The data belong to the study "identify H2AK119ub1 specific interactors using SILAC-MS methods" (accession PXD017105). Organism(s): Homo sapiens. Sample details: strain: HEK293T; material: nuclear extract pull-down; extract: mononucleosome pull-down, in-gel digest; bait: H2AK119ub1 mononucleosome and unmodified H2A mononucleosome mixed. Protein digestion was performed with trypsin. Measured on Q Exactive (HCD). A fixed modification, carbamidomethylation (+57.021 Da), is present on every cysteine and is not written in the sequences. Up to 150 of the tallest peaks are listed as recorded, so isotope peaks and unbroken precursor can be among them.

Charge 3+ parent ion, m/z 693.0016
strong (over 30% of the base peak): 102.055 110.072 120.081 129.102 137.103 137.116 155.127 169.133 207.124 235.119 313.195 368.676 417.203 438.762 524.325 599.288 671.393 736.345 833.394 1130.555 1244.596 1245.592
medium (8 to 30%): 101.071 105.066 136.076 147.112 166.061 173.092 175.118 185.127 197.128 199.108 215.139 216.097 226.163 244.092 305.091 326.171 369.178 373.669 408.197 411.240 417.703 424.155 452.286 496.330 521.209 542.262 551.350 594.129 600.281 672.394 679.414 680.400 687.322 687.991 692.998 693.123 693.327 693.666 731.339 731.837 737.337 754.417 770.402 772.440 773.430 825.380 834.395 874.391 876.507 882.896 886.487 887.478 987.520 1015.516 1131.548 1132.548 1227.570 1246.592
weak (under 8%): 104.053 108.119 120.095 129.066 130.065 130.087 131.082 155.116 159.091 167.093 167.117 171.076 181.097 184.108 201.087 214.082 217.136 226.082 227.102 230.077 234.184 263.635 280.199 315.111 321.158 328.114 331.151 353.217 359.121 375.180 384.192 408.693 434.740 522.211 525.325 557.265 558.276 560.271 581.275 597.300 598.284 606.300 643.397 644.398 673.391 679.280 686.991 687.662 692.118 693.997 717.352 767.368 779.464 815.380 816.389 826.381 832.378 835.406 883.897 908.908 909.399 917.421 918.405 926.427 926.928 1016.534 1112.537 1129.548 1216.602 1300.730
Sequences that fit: {"R(+10.01)IMLFTNEDNPHGNDSAK(+8.01)": "99%"}
Mods: a heavy SILAC label on R1 and a heavy SILAC label on K18 | Formula: C74[13C]12H135N21[15N]6O30S | Calculated mass: 2075.9814 Da | Intensity explained: 63% | Protein: X-ray repair cross-complementing protein 6 (XRCC6, P12956) | Residues: 165-182 | Neutral mass: 2075.983 Da | Residues the ladder does not order: R1-I2
Annotated peaks: 102.055 = immonium E, 104.053 = immonium M, 110.072 = immonium H, 120.081 = immonium F, 137.116 = y1-H2O, 155.127 = y1, 207.124 = internal PH-CO, 216.097 = internal TN, 226.082 = internal NE-H2O, 226.163 = y2, 230.077 = internal DN, 235.119 = internal PH, 244.092 = internal NE, 280.199 = b2, 313.195 = y3, 359.121 = internal NED, 368.676 = y7^2+, 369.178 = y7^2+ 13C, 408.197 = y8-H2O^2+, 408.693 = y8-NH3^2+, 411.240 = b3, 417.203 = y8^2+, 417.703 = y8^2+ 13C, 424.155 = internal HGND, 434.740 = b7-H2O^2+, 496.330 = a4, 521.209 = internal PHGND, 522.211 = internal PHGND 13C, 524.325 = b4, 525.325 = b4 13C, 542.262 = y5, 557.265 = b9-NH3^2+, 581.275 = y6-H2O, 599.288 = y6, 643.397 = a5, 644.398 = a5 13C, 671.393 = b5, 672.394 = b5 13C, 686.991 = parent-H2O^3+, 687.322 = parent-NH3^3+, 687.662 = parent-NH3^3+ 13C, 687.991 = parent-NH3^3+ 13C2, 692.998 = parent^3+, 693.327 = parent^3+ 13C, 693.666 = parent^3+ 13C2, 693.997 = parent^3+ 13C3, 731.339 = b12-NH3^2+, 731.837 = b12-NH3^2+ 13C, 736.345 = y7, 754.417 = b6-H2O, 772.440 = b6, 815.380 = y8-H2O, 816.389 = b14-H2O^2+, 825.380 = b14^2+, 833.394 = y8, 834.395 = y8 13C, 835.406 = y8 13C2, 874.391 = b15-NH3^2+, 882.896 = b15^2+, 886.487 = b7, 917.421 = b16-H2O^2+, 926.427 = b16^2+, 926.928 = b16^2+ 13C, 1015.516 = b8, 1112.537 = b9-H2O, 1130.555 = b9, 1216.602 = a10, 1227.570 = b10-NH3, 1244.596 = b10, 1245.592 = b10 13C, 1246.592 = b10 13C2